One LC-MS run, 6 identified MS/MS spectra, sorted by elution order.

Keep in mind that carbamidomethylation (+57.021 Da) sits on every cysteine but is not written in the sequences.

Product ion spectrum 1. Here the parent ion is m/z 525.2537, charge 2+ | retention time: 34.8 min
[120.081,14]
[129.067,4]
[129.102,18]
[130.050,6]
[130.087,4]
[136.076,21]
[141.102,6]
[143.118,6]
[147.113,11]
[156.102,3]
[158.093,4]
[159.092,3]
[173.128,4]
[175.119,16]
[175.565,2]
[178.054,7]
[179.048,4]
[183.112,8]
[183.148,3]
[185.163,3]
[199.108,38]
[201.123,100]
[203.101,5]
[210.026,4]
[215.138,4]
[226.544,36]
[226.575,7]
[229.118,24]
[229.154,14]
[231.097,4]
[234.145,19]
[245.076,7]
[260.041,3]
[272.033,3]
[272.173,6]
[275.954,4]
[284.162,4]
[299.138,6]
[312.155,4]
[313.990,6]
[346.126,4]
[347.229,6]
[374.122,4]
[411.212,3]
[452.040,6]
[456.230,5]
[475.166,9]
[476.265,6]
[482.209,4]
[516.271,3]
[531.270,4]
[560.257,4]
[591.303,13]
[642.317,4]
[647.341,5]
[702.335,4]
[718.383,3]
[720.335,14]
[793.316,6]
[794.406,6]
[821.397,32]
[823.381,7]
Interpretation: DLTEDEISK
Match confidence: 99%
Precursor mass error: +0.4 ppm
Measured neutral mass: 1048.493 Da
Residues the ladder does not order: D1-L2
Marked peaks:
147.11 → y1
234.15 → y2
347.23 → y3
476.27 → y4
591.30 → y5
720.34 → y6
821.40 → y7
229.12 → b2
129.10 → y1-H2O
130.09 → y1-NH3
702.34 → y6-H2O
312.16 → b3-H2O
201.12 → a2
346.13 → int TED
374.12 → int EDE
475.17 → int TEDE

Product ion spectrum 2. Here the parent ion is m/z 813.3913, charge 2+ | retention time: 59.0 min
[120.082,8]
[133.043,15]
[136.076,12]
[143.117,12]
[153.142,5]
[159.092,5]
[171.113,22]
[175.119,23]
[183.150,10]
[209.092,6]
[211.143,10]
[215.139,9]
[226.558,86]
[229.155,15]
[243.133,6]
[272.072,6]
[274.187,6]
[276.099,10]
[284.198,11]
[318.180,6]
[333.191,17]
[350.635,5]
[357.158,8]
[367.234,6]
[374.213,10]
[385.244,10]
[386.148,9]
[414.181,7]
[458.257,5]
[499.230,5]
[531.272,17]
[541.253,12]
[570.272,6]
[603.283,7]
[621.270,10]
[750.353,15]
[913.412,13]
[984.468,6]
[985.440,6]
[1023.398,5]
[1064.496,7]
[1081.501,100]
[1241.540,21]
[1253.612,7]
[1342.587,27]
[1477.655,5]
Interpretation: AVITCPAYFNDAQR
Match confidence: 99%
Precursor mass error: +0.8 ppm
Measured neutral mass: 1624.768 Da
Residues the ladder does not order: A1-V2, N10-D11, A12-Q13
Marked peaks:
175.12 → y1
374.21 → y3
603.28 → y5
750.35 → y6
913.41 → y7
984.47 → y8
1081.50 → y9
541.25 → y9++
1241.54 → y10
621.27 → y10++
1342.59 → y11
171.11 → b2
284.20 → b3
385.24 → b4
1064.50 → y9-NH3
367.23 → b4-H2O
143.12 → a2
215.14 → int IT
120.08 → imm. F
133.04 → imm. C(cam)
136.08 → imm. Y

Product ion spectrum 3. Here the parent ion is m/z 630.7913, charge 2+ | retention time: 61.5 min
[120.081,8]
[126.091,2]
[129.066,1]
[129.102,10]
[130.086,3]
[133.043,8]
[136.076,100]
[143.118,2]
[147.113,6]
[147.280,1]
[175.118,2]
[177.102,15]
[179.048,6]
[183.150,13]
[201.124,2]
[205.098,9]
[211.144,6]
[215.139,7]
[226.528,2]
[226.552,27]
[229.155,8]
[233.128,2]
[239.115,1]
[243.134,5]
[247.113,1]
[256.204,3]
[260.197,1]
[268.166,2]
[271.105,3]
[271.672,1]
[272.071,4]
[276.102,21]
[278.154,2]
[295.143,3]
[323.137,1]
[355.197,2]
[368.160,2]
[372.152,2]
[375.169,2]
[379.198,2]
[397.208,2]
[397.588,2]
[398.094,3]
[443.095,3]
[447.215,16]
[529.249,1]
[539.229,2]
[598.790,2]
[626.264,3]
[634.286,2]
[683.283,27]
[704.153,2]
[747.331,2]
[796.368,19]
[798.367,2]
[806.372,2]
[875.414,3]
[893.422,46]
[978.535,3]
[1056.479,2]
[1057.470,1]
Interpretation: GFYPLGSCTMK
Match confidence: 99%
Precursor mass error: +0.1 ppm
Measured neutral mass: 1259.568 Da
Residues the ladder does not order: G1-F2
Marked peaks:
147.11 → y1
278.15 → y2
379.20 → y3
539.23 → y4
626.26 → y5
683.28 → y6
796.37 → y7
893.42 → y8
447.22 → y8++
1056.48 → y9
205.10 → b2
368.16 → b3
129.10 → y1-H2O
130.09 → y1-NH3
875.41 → y8-H2O
177.10 → a2
183.15 → int PL-CO
211.14 → int PL
268.17 → int PLG
355.20 → int PLGS
120.08 → imm. F
133.04 → imm. C(cam)
136.08 → imm. Y

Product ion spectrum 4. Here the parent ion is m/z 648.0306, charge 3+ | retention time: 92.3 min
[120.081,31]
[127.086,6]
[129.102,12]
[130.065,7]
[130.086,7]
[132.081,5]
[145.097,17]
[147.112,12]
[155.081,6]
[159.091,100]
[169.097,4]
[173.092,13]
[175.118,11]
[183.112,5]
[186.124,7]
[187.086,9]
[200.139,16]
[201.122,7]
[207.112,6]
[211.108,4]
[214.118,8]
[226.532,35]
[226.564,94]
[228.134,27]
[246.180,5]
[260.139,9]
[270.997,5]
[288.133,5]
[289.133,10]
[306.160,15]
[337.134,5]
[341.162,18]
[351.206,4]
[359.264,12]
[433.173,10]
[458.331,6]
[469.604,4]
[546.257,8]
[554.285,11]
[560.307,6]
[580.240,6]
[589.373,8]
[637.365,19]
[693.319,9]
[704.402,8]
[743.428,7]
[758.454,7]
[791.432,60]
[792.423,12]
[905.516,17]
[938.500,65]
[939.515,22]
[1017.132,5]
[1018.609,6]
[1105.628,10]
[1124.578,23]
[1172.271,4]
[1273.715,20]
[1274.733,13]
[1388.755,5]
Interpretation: INVNLDPASIFDIQVKR
Match confidence: 99%
Precursor mass error: +0.8 ppm
Measured neutral mass: 1941.070 Da
Residues the ladder does not order: I1-N2, V3-L5, P7-A8, D12-K16
Marked peaks:
175.12 → y1
758.45 → y6
905.52 → y7
1018.61 → y8
1105.63 → y9
1273.72 → y11
637.37 → y11++
1388.76 → y12
228.13 → b2
211.11 → b2-NH3
200.14 → a2
120.08 → imm. F

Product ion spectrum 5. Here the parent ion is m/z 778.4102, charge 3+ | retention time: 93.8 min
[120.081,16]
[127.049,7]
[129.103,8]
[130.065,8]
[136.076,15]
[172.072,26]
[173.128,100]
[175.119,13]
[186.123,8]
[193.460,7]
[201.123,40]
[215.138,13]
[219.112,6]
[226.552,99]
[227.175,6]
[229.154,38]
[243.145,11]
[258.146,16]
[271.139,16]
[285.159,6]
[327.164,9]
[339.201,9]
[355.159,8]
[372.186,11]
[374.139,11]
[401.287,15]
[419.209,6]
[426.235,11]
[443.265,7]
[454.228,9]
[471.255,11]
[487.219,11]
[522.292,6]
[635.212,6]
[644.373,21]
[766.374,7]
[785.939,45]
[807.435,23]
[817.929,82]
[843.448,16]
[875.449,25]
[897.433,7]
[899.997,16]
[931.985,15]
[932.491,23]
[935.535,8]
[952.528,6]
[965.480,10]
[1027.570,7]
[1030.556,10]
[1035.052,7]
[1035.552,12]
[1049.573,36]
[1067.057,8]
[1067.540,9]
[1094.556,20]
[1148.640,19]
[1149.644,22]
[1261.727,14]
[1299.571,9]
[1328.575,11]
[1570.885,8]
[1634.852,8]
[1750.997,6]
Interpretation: SLGNVIDPM(ox)EIVNKYGADILR
Match confidence: 99%
Precursor mass error: -0.4 ppm
Measured neutral mass: 2332.209 Da
Residues the ladder does not order: S1-L2, P8-E10, G16-D18
Marked peaks:
175.12 → y1
401.29 → y3
644.37 → y6
807.44 → y7
935.54 → y8
1049.57 → y9
1148.64 → y10
1261.73 → y11
1634.85 → y14
817.93 → y14++
875.45 → y15++
931.99 → y16++
1067.06 → y19++
201.12 → b2
258.15 → b3
372.19 → b4
471.26 → b5
843.45 → y15-CH4SO++
1035.05 → y19-CH4SO++
355.16 → b4-NH3
454.23 → b5-NH3
173.13 → a2
443.27 → a5
172.07 → int GN
227.18 → int IL
243.15 → int NK
271.14 → int GNV
374.14 → int PM(ox)E
487.22 → int PM(ox)EI
136.08 → imm. Y
932.49 → y16++ 13C
1035.55 → y19-CH4SO++ 13C
1149.64 → y10 13C

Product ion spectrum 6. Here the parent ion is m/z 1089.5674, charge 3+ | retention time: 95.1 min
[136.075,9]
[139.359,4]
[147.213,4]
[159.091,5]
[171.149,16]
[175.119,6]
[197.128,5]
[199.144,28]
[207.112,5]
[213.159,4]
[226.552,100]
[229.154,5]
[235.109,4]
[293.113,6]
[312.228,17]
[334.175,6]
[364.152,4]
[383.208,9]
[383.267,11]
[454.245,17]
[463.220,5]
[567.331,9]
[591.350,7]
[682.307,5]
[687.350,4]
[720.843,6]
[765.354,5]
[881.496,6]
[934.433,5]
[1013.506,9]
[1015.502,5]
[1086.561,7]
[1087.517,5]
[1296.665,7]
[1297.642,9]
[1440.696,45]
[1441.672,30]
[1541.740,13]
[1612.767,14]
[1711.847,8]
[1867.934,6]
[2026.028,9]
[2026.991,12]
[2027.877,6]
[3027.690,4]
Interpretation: VVIAYEPVWAIGTGVVATPEQAQEAHEFVR
Match confidence: 90%
Precursor mass error: +1.0 ppm
Measured neutral mass: 3265.680 Da
Residues the ladder does not order: Y5-E6, P7-I11, G12-T13, G14-V15, P19-A22, Q23-A25, H26-V29
Marked peaks:
175.12 → y1
687.35 → y5
1015.50 → y8
1440.70 → y12
720.84 → y12++
1541.74 → y13
1612.77 → y14
1711.85 → y15
1867.93 → y17
2026.03 → y19
1013.51 → y19++
1296.67 → y24++
199.14 → b2
312.23 → b3
383.27 → b4
171.15 → a2
197.13 → int PV
207.11 → int AY-CO
213.16 → int VI
235.11 → int AY
293.11 → int YE
364.15 → int AYE
383.21 → int PVW
454.25 → int PVWA
567.33 → int PVWAI
136.08 → imm. Y
159.09 → imm. W

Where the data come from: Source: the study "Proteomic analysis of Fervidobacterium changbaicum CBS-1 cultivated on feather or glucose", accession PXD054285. The biological material was derived from Fervidobacterium changbaicum. The sample: strain: CBS-1; genome: CP026721. Enzyme: trypsin. The measurements were made on Orbitrap Exploris 480.